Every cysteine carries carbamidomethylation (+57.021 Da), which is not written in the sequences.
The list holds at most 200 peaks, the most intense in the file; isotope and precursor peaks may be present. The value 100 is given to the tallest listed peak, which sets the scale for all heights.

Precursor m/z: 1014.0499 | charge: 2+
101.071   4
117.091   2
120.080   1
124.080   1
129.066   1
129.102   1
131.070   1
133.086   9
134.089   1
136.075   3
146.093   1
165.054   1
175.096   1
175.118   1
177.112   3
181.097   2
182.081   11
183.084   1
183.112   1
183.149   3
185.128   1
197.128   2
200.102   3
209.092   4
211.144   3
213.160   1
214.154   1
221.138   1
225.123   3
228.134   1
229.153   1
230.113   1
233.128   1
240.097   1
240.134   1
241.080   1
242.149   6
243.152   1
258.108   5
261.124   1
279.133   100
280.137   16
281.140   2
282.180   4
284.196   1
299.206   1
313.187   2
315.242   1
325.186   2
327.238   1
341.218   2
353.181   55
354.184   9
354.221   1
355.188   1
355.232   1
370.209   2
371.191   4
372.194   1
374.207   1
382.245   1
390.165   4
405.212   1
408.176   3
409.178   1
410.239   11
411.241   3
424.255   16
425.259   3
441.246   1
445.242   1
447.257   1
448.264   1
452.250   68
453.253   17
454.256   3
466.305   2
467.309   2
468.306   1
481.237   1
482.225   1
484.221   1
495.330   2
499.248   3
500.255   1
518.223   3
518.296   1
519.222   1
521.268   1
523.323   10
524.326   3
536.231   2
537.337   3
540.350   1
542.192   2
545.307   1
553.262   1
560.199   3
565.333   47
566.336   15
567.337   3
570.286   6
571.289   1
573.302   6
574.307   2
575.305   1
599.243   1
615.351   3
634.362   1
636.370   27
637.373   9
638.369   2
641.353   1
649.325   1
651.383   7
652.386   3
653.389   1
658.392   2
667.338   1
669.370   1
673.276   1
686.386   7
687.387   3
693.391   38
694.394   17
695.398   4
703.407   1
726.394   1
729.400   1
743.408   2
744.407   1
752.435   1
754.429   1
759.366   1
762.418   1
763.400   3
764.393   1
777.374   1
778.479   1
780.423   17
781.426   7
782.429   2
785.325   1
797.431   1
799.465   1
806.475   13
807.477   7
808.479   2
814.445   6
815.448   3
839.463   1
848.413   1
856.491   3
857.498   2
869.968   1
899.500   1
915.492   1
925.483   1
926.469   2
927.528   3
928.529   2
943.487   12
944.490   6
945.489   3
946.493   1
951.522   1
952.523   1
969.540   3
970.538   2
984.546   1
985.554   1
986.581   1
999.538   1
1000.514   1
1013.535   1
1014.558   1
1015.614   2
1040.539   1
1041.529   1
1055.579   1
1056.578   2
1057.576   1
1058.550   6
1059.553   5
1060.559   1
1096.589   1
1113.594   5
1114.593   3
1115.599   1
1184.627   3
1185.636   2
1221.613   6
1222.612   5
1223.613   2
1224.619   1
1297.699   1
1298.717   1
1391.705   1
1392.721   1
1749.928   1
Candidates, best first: {"(pyro)-QLQVLAGIYPIAQIQEPY": "99%"}
PTMs: cyclisation to pyroglutamate on the N-terminus; Chemical formula: C96H147N21O27; Precursor error: +3.8 ppm; Explained intensity: 77%; Bond coverage: 14 of 17; Protein match: Guanine nucleotide-binding protein-like 1 (GNL1, P36915); Order taken from the database: Q1-L2, P10-I11, Q13-I14
Fragment ions:
| m/z | ion |
|---|---|
| 279.13 | y2 |
| 452.25 | b4 |
| 353.18 | b3 |
| 565.33 | b5 |
| 693.39 | b7 |
| 636.37 | b6 |
| 453.25 | b4+i |
| 694.39 | b7+i |
| 280.14 | y2+i |
| 424.26 | a4 |
| 566.34 | b5+i |
| 806.48 | b8 |
| 943.49 | y8-H2O |
| 182.08 | y1 |
| 410.24 | PIAQ internal |
| 523.32 | PIAQI internal |
| 354.18 | b3+i |
| 637.37 | b6+i |
| 651.38 | PIAQIQ internal |
| 807.48 | b8+i |
| 944.49 | y8-H2O+i |
| 1221.61 | y10 |
| 1058.55 | y9 |
| 242.15 | LQ internal |
| 258.11 | QE internal |
| 1222.61 | y10+i |
| 1059.55 | y9+i |
| 101.07 | imm. Q |
| 371.19 | IQE internal |
| 282.18 | PIA internal |
| 390.17 | y3-H2O |
| 695.40 | b7+2i |
| 183.15 | PI-CO internal |
| 969.54 | b9 |
| 524.33 | PIAQI internal+i |
| 425.26 | a4+i |
| 408.18 | y3 |
| 211.14 | PI internal |
| 225.12 | b2 |
| 652.39 | PIAQIQ internal+i |
| 518.22 | y4-H2O |
| 454.26 | b4+2i |
| 136.08 | imm. Y |
| 537.34 | a5 |
| 200.10 | AQ internal |
| 499.25 | QIQE internal |
| 945.49 | y8-H2O+2i |
| 411.24 | PIAQ internal+i |
| 567.34 | b5+2i |
| 536.23 | y4 |
| 313.19 | IAQ internal |
| 970.54 | b9+i |
| 1223.61 | y10+2i |
| 197.13 | a2 |
| 325.19 | a3 |
| 370.21 | QIQ internal |
| 341.22 | LQV internal |
| 808.48 | b8+2i |
| 281.14 | y2+2i |
| 441.25 | AQIQ internal |
| 374.21 | IYP internal |
| 185.13 | LA internal |
| 240.10 | QE-H2O internal |
| 777.37 | y6 |
| 1060.56 | y9+2i |
| 445.24 | YPIA internal |
| 1041.53 | y9-NH3 |
| 848.41 | y7 |
| 213.16 | VL internal |
| 261.12 | y2-H2O |
| 230.11 | QE-CO internal |
| 1040.54 | y9-H2O |
| 228.13 | QV internal |
| 214.15 | LQ-CO internal |
| 284.20 | VLA internal |
| 355.19 | b3+2i |
| 519.22 | y4-H2O+i |
| 951.52 | b9-H2O |
| 183.08 | y1+i |
| 405.21 | AGIY internal |
| 778.48 | a8 |
| 500.26 | QIQE internal+i |
| 409.18 | y3+i |
| 946.49 | y8-H2O+3i |
| 355.23 | LAGI internal |
| 243.15 | LQ internal+i |
| 653.39 | PIAQIQ internal+2i |
| 759.37 | y6-H2O |
| 1391.71 | y12 |
| 1224.62 | y10+3i |
| 952.52 | b9-H2O+i |
| 129.07 | AG internal |
| 372.19 | IQE internal+i |

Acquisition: Derived from Homo sapiens. Conditions of this sample: material: prostate tissue (FFPE radical prostatectomy); extract: whole cell protein extract, SAX fractionated; method: Super-SILAC spike-in reference, Q Exactive. For these spectra the fragmentation method was HCD.